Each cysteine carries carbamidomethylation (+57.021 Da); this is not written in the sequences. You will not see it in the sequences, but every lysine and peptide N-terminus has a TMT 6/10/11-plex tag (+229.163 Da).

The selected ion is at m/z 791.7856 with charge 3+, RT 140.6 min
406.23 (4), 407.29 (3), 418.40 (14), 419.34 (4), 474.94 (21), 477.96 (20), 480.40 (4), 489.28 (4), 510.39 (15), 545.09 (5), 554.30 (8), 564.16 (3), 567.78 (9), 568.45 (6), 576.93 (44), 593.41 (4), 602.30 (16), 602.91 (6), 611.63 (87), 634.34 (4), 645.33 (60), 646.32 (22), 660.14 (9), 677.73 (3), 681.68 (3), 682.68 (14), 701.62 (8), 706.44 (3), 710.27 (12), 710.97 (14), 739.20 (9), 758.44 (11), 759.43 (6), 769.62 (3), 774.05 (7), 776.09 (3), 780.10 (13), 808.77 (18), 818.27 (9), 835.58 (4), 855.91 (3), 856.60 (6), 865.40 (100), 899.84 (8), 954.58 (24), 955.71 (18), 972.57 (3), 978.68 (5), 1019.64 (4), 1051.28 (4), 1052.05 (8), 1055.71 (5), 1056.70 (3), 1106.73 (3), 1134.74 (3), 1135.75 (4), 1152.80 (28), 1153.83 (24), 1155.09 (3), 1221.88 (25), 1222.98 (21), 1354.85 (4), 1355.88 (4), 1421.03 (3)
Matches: {"LHIIELASDPTPVLPEFPR": "very high"}
Elemental formula: C108[13C]4H178N25[15N]O30 | Calculated mass: 2372.3307 Da | Intensity explained: 78% | Bond coverage: 13 of 18 | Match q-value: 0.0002 | Protein's organism: Paratrimastix pyriformis | Order taken from the database: L1-H2, P12-V13, P15-F17, P18-R19
Ion assignments: 865.40 is b14++, 611.63 is b9++, 645.33 is y5, 576.93 is y10++, 1152.80 is y10, 1221.88 is b9, 1153.83 is y10 isotope, 954.58 is y8, 646.32 is y5 isotope, 474.94 is b6++, 1222.98 is b9 isotope, 477.96 is y8++, 808.77 is b13++, 955.71 is y8 isotope, 602.30 is b9-H2O++, 510.39 is b7++, 418.40 is b5++, 710.27 is b11++, 758.44 is y6, 660.14 is b10++, 1052.05 is b17++, 759.43 is y6 isotope, 1055.71 is y9, 1019.64 is b7, 634.34 is y11++, 835.58 is b5, 593.41 is b3, 480.40 is b2, 1354.85 is y12, 1106.73 is b8, 706.44 is b4, 1056.70 is y9 isotope

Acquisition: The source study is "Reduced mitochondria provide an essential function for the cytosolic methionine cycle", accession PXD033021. The sample under study is from Paratrimastix pyriformis. Sample conditions: material: cells; tmt channels: differential centrifugation subcellular fractions (LOPIT). The enzyme used for digestion was trypsin. Instrument: Orbitrap Fusion; fragmentation: CID. Fragment masses are of low resolution, good to about 0.5 m/z.